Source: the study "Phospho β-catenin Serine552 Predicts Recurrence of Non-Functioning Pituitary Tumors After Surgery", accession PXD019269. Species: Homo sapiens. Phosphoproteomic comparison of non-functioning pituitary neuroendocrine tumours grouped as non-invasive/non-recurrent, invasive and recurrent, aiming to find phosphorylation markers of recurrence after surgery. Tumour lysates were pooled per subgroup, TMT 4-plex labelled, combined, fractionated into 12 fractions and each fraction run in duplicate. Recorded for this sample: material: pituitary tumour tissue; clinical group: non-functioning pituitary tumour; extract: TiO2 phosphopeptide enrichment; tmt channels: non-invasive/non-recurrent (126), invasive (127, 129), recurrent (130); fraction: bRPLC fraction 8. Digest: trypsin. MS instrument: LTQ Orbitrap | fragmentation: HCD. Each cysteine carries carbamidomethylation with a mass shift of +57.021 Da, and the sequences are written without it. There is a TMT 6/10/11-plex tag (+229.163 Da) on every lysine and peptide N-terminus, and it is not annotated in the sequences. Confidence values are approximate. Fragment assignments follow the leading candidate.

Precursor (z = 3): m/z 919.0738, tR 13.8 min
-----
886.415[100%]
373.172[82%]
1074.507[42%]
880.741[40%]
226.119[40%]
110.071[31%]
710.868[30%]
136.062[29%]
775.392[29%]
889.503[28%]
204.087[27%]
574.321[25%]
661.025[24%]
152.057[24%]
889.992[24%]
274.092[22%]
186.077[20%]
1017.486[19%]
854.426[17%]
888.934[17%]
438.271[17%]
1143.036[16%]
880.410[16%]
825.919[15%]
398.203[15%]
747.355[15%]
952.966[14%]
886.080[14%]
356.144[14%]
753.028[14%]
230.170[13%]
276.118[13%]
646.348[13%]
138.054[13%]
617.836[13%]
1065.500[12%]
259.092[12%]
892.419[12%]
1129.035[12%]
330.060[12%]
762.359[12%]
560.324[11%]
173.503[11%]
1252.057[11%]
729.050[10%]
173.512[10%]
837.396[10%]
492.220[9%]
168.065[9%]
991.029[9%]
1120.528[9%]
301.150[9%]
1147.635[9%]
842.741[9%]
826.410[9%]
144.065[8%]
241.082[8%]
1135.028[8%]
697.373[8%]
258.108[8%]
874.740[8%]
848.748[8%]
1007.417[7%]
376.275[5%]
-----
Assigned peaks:
Imm-H 110.071
int. PQ 226.119
intact tag 230.170
y2-H2O 258.108
y2-NH3 259.092
y2 276.118
y3-NH3 356.144
y3 373.172
y4-H2O 492.220
b6++ 574.321
b7++ 617.836
b8++ 646.348
b9++ 710.868
b10++ 775.392
b11++ 825.919
b12++ 854.426
precursor-H3PO4+++ 886.415
b13-H3PO4++ 888.934
b14-H3PO4++ 952.966
y9-H3PO4 1007.417
b15-H3PO4++ 1017.486
b16-H3PO4++ 1074.507
b17-H3PO4++ 1143.036
b6 1147.635
Best hit: EKSSQESGEETGS[Phospho]QENHPQE
Probability correct: 98%
Other possibilities: none found
PTMs: phosphorylation on S13
Precursor error: -1.0 ppm
Explained intensity: 51%
Bond coverage: 9 of 19
Source protein: Secretogranin-1 (CHGB, P05060)
Position in protein: 233-252
Protein's organism: Homo sapiens
Peptide ends: one end was not made by the enzyme
Residues whose order the peaks leave open: E1-E6, S13-H17, Q19-E20